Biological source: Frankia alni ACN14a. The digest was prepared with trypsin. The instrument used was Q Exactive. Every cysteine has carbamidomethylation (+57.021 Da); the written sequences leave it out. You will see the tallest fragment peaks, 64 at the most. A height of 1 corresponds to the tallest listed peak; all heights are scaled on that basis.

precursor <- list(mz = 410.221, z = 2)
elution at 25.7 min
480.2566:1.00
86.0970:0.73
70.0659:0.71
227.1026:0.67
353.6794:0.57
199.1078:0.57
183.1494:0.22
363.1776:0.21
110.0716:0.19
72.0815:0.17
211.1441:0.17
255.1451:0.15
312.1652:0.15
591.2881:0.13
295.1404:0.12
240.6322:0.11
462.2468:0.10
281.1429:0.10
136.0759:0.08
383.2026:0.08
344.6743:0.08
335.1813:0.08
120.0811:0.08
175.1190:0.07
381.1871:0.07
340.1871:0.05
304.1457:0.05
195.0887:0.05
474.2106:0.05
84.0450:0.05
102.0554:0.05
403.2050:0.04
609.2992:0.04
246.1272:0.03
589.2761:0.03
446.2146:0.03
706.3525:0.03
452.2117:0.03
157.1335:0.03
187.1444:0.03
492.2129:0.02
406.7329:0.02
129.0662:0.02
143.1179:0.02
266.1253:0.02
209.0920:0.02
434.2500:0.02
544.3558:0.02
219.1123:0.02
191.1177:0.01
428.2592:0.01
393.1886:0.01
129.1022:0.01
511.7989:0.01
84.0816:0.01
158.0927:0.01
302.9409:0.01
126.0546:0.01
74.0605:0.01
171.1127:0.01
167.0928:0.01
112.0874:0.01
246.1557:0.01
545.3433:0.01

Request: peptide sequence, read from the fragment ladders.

With m/z 410.221 and charge 2+, the precursor has a neutral mass of 818.427 Da.

y series, C-terminal residue first, counted from water plus a proton (19.018):
y2 255.1451: +236.1273 = a gap that fits H + V (order open)
y3 312.1652: +57.0201 = G
y4 383.2026: +71.0374 = A
y5 480.2566: +97.0540 = P
y6 609.2992: +129.0426 = E
y7 706.3525: +97.0533 = P
Remaining mass between the last y ion and MH+: 113.08 = L/I

b series read N-terminus first; origin at a proton (1.007):
b2 211.1441: +210.1368 = a gap that fits L/I + P (order open)
b3 340.1871: +129.0430 = E

That gives LPEPAG<236.1273>; these steps do not settle the rest. L is written for L/I.

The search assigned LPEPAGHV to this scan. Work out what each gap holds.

HV accounts for the 236.1273 gap (calc. 236.127).
The whole peptide comes to 818.429 Da, against 818.427 measured.

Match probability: 0.99
What each peak is: 480.2566 (y5), 86.0970 (Imm-L/I), 70.0659 (Imm-P), 227.1026 (int PE), 353.6794 (y7(2+)), 199.1078 (int PE-CO), 183.1494 (a2), 363.1776 (int PAGH), 110.0716 (Imm-H), 72.0815 (Imm-V), 211.1441 (b2), 255.1451 (y2), 312.1652 (y3), 591.2881 (y6-H2O), 240.6322 (y5(2+)), 383.2026 (y4), 344.6743 (y7-H2O(2+)), 340.1871 (b3), 195.0887 (int GH), 84.0450 (Imm-E-H2O), 102.0554 (Imm-E), 609.2992 (y6), 589.2761 (int PEPAGH), 706.3525 (y7), 452.2117 (int PEPAG), 129.0662 (int AG), 266.1253 (int AGH), 209.0920 (int PE-H2O), 167.0928 (int GH-CO)